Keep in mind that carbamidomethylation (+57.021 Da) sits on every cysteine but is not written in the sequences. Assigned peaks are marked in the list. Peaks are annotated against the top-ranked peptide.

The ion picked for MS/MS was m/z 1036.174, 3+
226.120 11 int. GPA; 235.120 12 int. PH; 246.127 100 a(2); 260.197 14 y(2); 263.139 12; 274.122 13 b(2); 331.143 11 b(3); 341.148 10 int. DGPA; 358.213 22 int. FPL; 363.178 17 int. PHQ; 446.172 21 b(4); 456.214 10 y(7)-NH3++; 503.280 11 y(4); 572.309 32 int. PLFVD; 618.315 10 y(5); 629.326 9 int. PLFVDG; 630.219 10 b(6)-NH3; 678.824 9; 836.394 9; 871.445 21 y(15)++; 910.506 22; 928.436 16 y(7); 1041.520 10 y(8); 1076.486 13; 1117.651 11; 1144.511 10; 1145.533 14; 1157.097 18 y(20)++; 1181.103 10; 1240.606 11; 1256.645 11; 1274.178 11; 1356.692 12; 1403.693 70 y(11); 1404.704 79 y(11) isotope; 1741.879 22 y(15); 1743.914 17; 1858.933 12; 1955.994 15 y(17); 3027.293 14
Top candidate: CIGDNSFPLFVDGPAIPHQIYFDQDIK (prob. 90%)
Theoretical neutral mass: 3105.4906 Da | Intensity explained: 74% | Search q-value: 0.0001 | Measured neutral mass: 3105.500 Da | Residues whose order the peaks leave open: C1-I2, N5-F7, P8-F10, V11-D12, G13-I16, P17-Q19, Y21-F22, Q24-D25, I26-K27

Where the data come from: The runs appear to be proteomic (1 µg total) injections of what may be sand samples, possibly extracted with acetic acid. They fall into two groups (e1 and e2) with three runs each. Proteolysis: trypsin. Fragmentation used: HCD.